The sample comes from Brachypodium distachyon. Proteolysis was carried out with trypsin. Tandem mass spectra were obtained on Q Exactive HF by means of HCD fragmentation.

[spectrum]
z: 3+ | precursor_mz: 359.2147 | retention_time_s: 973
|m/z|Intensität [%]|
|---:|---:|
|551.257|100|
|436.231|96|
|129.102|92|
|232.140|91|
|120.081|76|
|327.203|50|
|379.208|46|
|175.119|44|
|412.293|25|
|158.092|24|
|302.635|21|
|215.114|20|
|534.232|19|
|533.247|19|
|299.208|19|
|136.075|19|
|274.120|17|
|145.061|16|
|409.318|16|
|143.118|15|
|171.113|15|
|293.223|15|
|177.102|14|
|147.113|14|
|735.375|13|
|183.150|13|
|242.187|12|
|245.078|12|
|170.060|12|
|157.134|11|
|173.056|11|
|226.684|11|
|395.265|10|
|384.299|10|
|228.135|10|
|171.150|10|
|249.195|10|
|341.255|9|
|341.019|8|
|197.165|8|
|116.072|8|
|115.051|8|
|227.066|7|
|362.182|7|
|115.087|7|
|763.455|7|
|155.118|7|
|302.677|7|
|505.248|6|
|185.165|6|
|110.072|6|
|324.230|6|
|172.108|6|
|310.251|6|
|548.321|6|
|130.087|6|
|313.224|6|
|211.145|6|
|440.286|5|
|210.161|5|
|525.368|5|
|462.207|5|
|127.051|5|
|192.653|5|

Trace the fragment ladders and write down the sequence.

The precursor at m/z 359.2147, charge 3+, has a neutral mass of 1074.622 Da.

y fragments, read from the C-terminus, starting with one water and one proton (19.018):
y1 175.119: +156.101 = R
y2 232.140: +57.021 = G
y3 379.208: +147.068 = F
y4 436.231: +57.023 = G
y5 551.257: +115.026 = a gap consistent with D
y7 735.375: +184.118 = a gap that could be A + L/I
Between the last y ion and the whole peptide (MH+): 340.25 = a gap (residues unknown)

Starting from a proton (1.007), the b series reads from the N-terminus:
b2 242.187: +241.180 = a gap that could be K + L/I
b3 341.255: +99.068 = V
b4 412.293: +71.038 = A

Joining the ladders at b 412.293 and y 551.257: 113.09 = L/I

Together the steps give <241.180>VAL<115.026>GFGR, with each open stretch written as its mass. L is written for L/I.

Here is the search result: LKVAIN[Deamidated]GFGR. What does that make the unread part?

241.180 = LK (calculated 241.179)
115.026 = N[Deamidated] (calculated 115.027)
The whole peptide comes to 1074.619 Da, against 1074.622 measured.

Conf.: fairly confident, 95%
Matched peaks: F immonium (120.081); int VA-CO (143.118); int N[Deamidated]G-CO (145.061); y1-NH3 (158.092); int VA (171.113); int N[Deamidated]G (173.056); y1 (175.119); y2-NH3 (215.114); y2 (232.140); b2 (242.187); int KVA (299.208); b3-NH3 (324.230); b3 (341.255); y3-NH3 (362.182); y3 (379.208); a4 (384.299); b4-NH3 (395.265); b4 (412.293); y4 (436.231); y5-NH3 (534.232); y5 (551.257); y7 (735.375)